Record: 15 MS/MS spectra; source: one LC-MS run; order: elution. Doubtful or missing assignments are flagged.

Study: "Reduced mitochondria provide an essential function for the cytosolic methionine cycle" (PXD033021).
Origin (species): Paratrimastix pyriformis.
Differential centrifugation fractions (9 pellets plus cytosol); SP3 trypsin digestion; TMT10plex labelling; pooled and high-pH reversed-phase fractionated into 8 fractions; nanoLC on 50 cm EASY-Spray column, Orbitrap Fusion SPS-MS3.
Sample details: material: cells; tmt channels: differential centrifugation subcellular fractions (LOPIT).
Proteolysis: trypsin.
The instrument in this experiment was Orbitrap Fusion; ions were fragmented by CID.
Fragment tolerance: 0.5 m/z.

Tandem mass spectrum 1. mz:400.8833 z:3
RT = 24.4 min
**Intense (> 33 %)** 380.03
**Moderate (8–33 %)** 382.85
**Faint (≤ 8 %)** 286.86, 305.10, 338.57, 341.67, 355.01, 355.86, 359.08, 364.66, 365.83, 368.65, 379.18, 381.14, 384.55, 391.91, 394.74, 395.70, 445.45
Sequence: no confident match

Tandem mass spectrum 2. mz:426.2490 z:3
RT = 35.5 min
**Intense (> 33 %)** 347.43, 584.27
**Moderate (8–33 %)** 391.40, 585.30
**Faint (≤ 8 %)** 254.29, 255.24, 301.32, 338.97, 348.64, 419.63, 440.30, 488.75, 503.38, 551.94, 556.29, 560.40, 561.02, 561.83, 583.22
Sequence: (+229.16)-APGEPRPAPR, high, 85%
Theoretical neutral mass: 1275.7251 Da
Mass error: +0.1 ppm
Matched intensity: 82%
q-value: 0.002
From protein: Glycine-rich RNA binding protein (PAPYR_9071, A0ABQ8U990)
Identified fragments: 254.29: y2-H2O, 301.32: b1, 347.43: y6++, 503.38: b8++, 584.27: b4, 585.30: b4 iso1

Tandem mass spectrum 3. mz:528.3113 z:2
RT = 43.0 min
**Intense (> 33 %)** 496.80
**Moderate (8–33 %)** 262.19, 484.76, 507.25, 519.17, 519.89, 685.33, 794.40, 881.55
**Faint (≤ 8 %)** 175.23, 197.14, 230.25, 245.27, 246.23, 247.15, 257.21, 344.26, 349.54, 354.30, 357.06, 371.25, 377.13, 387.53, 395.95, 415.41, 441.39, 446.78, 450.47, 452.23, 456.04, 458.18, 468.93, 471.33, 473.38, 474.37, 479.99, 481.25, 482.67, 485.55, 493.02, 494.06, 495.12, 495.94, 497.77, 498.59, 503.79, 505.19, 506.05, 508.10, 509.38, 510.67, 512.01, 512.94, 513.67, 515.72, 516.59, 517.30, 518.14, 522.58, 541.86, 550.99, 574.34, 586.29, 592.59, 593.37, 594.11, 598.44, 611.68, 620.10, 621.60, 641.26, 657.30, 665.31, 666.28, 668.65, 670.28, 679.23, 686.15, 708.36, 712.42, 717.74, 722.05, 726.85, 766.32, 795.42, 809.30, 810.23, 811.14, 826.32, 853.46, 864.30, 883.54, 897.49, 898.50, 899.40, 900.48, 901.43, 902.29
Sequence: (+229.16)-NANGVPVR, low, 45%
Identified fragments: 175.23: y1, 344.26: b1, 354.30: y3-NH3, 415.41: b2, 519.17: prec-H2O++, 586.29: b4, 641.26: y6, 685.33: b5, 686.15: b5 iso1, 712.42: y7, 881.55: b7

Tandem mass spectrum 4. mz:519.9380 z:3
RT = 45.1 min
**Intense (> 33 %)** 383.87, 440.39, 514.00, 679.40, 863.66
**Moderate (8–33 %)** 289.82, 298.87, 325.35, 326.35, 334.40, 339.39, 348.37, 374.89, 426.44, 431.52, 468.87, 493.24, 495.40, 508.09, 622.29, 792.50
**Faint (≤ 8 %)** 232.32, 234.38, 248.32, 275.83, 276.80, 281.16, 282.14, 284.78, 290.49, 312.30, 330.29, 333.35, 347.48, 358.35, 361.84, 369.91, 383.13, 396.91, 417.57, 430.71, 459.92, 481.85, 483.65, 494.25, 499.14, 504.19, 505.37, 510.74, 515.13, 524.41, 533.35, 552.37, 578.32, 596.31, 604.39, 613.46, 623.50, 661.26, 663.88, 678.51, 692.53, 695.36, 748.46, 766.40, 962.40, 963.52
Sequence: none found

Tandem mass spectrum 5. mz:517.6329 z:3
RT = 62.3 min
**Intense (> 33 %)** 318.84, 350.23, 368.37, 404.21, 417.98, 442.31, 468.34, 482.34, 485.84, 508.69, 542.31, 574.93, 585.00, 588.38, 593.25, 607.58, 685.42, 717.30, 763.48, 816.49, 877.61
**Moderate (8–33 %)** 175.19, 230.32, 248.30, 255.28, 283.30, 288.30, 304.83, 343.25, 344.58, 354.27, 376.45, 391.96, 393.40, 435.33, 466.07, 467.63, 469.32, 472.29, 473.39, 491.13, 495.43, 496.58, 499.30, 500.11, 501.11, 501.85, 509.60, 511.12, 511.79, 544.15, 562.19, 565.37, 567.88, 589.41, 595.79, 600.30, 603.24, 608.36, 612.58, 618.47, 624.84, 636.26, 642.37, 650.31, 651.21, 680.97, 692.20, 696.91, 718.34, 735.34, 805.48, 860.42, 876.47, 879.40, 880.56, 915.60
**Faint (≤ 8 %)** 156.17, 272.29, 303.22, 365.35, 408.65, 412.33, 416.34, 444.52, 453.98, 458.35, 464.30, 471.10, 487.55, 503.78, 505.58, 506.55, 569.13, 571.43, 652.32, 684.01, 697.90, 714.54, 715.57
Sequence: (+229.16)-THPAVVEAITQR, high, 90%
Theoretical neutral mass: 1549.8779 Da
Mass error: -0.7 ppm
Matched intensity: 35%
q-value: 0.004
From protein: Uncharacterized protein (PAPYR_5674, A0ABQ8UP38)
Identified fragments: 175.19: y1, 283.30: b3++, 318.84: b4++, 368.37: b5++, 404.21: y3, 417.98: b6++, 458.35: y8++, 468.34: b2, 469.32: b2 iso1, 482.34: b7++, 499.30: y4-H2O, 511.79: prec-H2O+++, 542.31: y10++, 565.37: b3, 571.43: y5-NH3, 588.38: y5, 589.41: y5 iso1, 624.84: b10++, 717.30: y6, 718.34: y6 iso1, 816.49: y7, 915.60: y8

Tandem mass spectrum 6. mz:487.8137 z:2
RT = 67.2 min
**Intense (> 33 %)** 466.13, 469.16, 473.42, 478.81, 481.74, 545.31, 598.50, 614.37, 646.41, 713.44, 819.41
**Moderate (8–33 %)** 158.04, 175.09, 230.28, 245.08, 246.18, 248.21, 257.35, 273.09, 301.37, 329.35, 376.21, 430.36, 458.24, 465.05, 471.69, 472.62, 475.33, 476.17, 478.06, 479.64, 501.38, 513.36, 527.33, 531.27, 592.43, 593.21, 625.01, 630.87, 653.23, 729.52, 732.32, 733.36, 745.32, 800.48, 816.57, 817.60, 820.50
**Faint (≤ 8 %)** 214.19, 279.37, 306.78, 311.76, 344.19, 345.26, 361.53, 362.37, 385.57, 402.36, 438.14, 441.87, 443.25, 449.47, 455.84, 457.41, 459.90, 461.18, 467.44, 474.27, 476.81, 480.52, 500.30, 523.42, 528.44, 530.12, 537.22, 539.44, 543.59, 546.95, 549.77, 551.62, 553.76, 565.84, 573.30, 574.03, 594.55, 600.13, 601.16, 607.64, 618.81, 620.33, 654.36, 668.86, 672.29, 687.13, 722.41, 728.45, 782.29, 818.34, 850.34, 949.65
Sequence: (+229.16)-VTAIVSR, high, 85%
Theoretical neutral mass: 973.6123 Da
Mass error: +0.5 ppm
Matched intensity: 36%
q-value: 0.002
From protein: Uncharacterized protein (PAPYR_5932, A0ABQ8UHV0)
Identified fragments: 158.04: y1-NH3, 175.09: y1, 245.08: y2-NH3, 329.35: b1, 344.19: y3-NH3, 402.36: a2, 430.36: b2, 473.42: a3, 478.81: prec-H2O++, 501.38: b3, 527.33: y5-H2O, 528.44: y5-H2O iso1, 545.31: y5, 614.37: b4, 646.41: y6, 713.44: b5, 800.48: b6

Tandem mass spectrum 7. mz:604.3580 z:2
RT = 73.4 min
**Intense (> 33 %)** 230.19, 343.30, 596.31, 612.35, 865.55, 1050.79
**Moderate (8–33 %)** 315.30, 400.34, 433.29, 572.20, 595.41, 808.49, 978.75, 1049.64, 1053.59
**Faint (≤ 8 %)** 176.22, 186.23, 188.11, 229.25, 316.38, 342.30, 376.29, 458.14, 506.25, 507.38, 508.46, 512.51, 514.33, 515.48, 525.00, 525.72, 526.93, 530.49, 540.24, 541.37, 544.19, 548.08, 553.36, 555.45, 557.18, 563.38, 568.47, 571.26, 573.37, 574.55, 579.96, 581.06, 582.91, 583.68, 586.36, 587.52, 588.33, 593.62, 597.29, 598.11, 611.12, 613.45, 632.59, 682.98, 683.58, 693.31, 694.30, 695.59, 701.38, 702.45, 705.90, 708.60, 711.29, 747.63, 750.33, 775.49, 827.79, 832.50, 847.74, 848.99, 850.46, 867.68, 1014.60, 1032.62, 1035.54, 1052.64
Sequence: unknown

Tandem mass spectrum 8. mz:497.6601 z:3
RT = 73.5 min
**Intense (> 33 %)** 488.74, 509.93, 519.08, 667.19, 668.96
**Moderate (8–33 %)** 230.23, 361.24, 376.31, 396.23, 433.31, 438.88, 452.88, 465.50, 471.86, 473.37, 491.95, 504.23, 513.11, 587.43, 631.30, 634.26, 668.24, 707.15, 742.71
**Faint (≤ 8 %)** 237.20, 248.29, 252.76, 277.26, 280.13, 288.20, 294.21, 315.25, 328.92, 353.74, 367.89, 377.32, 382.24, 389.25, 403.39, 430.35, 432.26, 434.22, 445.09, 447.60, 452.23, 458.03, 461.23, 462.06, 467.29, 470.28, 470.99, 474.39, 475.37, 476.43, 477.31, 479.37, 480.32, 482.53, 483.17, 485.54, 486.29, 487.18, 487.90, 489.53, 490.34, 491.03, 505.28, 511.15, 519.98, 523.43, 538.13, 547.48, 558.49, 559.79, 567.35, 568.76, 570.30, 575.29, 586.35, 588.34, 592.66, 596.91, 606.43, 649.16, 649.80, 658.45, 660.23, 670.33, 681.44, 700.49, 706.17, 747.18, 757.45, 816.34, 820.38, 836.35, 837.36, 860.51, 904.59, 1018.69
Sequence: unassigned

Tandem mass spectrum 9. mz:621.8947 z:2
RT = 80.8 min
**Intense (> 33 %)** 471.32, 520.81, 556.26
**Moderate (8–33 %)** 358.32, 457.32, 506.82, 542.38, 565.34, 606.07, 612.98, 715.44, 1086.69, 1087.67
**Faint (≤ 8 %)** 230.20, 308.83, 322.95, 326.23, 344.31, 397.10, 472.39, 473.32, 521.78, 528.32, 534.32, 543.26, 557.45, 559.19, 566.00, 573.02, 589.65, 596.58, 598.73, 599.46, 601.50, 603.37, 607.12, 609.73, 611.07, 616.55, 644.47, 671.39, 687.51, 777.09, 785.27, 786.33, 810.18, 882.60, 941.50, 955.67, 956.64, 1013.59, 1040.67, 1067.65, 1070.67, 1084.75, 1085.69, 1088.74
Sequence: (+229.16)-GK(+229.16)APEVAL, high, 90%
Theoretical neutral mass: 1241.7749 Da
Mass error: -0.1 ppm
Matched intensity: 63%
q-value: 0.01
From protein: Pyruvate, phosphate dikinase (PPDK, A0SNX6)
Identified fragments: 471.32: b5++, 520.81: b6++, 528.32: y5, 556.26: b7++, 599.46: y6, 612.98: prec-H2O++, 644.47: b2, 687.51: a3, 715.44: b3, 941.50: b5, 1040.67: b6

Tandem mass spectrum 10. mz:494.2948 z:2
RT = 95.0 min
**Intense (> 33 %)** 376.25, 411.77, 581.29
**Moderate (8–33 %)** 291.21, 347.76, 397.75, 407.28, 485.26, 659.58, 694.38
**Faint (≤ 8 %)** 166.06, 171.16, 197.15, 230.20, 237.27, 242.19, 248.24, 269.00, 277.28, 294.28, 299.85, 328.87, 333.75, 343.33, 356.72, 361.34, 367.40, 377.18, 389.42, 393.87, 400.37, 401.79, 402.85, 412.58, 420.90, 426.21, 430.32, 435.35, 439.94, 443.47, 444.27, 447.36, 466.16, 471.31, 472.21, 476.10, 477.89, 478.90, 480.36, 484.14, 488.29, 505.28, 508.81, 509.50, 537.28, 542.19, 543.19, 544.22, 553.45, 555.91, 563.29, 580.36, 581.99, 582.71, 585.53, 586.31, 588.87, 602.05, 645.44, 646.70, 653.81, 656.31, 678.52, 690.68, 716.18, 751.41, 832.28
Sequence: unidentified

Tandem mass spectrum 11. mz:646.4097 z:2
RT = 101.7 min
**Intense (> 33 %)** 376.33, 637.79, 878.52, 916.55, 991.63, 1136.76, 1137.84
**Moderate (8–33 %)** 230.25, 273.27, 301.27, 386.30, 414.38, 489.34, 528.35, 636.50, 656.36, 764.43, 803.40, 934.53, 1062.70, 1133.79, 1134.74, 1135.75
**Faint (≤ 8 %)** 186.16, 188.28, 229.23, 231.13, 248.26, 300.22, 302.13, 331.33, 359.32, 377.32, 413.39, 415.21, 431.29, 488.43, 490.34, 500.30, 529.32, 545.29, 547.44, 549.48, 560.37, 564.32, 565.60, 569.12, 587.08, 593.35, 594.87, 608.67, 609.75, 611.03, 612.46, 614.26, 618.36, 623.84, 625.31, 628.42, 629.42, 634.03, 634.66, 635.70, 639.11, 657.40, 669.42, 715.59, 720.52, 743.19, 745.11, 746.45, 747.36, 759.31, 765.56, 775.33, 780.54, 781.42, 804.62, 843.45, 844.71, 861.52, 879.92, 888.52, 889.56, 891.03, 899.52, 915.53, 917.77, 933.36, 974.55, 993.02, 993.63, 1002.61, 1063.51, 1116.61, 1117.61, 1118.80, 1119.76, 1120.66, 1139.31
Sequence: (+229.16)-ALNQFLK(+229.16), high, 95%
Theoretical neutral mass: 1290.8066 Da
Mass error: -1.3 ppm
Matched intensity: 59%
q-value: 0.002
From protein: Xpg i-region protein (PAPYR_4929, A0ABQ8UIS4)
Identified fragments: 273.27: a1, 301.27: b1, 376.33: y1, 377.32: y1 iso1, 386.30: a2, 414.38: b2, 415.21: b2 iso1, 489.34: y2, 490.34: y2 iso1, 500.30: a3, 528.35: b3, 529.32: b3 iso1, 618.36: y3-H2O, 628.42: a4, 636.50: y3, 637.79: prec-H2O++, 656.36: b4, 657.40: b4 iso1, 746.45: y4-H2O, 764.43: y4, 765.56: y4 iso1, 803.40: b5, 861.52: y5-NH3, 878.52: y5, 888.52: a6, 916.55: b6, 991.63: y6

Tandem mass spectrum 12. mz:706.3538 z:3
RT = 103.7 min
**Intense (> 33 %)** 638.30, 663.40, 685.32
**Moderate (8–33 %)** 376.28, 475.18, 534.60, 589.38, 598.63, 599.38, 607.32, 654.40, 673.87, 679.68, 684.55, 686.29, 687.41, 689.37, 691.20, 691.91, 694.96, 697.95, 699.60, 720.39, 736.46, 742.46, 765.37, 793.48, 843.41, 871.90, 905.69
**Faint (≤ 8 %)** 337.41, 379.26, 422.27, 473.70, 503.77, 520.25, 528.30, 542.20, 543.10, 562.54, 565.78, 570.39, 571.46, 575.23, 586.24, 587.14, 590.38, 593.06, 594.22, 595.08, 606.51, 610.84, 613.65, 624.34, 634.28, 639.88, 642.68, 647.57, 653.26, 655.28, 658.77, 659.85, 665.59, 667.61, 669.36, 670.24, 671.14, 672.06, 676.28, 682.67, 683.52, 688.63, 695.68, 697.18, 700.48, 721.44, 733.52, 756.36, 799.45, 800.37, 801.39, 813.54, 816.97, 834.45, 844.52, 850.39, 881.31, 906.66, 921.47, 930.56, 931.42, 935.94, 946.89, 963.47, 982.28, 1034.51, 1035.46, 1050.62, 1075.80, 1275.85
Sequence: no reliable match

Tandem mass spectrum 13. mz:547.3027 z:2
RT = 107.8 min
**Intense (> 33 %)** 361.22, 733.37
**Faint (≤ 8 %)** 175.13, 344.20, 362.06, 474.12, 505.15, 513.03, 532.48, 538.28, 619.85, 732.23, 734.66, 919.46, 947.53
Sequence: (+229.16)-M(+15.99)SRLDAR, low, 50%
Identified fragments: 175.13: y1, 344.20: y3-NH3, 361.22: y3, 362.06: y3 iso1, 474.12: y4, 538.28: prec-H2O++, 733.37: b4, 919.46: b6

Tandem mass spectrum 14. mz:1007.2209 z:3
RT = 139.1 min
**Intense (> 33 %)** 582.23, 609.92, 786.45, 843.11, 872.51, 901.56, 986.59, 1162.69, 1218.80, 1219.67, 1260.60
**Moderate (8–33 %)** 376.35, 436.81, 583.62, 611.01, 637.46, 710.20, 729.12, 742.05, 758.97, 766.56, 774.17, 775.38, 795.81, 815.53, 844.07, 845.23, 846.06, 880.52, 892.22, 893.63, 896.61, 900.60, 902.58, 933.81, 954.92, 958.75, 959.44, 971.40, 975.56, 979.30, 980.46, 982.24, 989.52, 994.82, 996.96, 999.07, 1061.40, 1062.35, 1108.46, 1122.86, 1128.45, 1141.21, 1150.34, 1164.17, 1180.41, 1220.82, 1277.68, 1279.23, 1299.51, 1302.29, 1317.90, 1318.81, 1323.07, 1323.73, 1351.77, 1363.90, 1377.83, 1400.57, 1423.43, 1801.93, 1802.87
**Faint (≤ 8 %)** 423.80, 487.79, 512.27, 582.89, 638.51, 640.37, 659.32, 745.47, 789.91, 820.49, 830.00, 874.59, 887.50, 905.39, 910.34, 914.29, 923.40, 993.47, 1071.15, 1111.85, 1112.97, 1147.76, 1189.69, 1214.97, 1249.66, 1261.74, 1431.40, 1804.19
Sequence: (+229.16)-MLNSAVSETPTQTLVPQLGLQPNPVR, high, 90%
Theoretical neutral mass: 3018.6375 Da
Mass error: +1.1 ppm
Matched intensity: 40%
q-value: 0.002
From protein: DEUBAD domain-containing protein (PAPYR_10378, A0ABQ8UDA2)
Identified fragments: 582.23: y5, 609.92: y11++, 659.32: y12++, 710.20: y6, 766.56: y14++, 786.45: b13-H2O++, 795.81: b13++, 843.11: b14-H2O++, 880.52: y8, 901.56: b15++, 975.56: y9-H2O, 980.46: y18++, 993.47: y9, 1061.40: b8, 1062.35: b8 iso1, 1162.69: b9, 1218.80: y11, 1317.90: y12, 1423.43: b25++, 1801.93: b15, 1802.87: b15 iso1

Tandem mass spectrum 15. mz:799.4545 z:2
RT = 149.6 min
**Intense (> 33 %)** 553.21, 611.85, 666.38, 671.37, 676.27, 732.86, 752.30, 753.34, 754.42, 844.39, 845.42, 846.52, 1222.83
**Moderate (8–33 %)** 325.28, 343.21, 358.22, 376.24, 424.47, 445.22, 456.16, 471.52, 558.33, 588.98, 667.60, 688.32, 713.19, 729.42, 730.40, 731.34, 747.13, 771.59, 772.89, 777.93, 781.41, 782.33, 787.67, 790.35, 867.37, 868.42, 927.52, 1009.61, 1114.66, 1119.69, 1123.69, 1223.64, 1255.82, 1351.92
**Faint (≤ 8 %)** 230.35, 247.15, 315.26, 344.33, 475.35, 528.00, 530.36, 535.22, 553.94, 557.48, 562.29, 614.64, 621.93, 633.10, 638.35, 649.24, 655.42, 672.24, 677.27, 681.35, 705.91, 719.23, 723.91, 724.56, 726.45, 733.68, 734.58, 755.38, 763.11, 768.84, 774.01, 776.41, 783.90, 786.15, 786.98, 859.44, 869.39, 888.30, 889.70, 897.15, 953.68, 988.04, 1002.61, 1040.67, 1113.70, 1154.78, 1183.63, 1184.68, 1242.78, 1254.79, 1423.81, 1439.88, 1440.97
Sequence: unidentified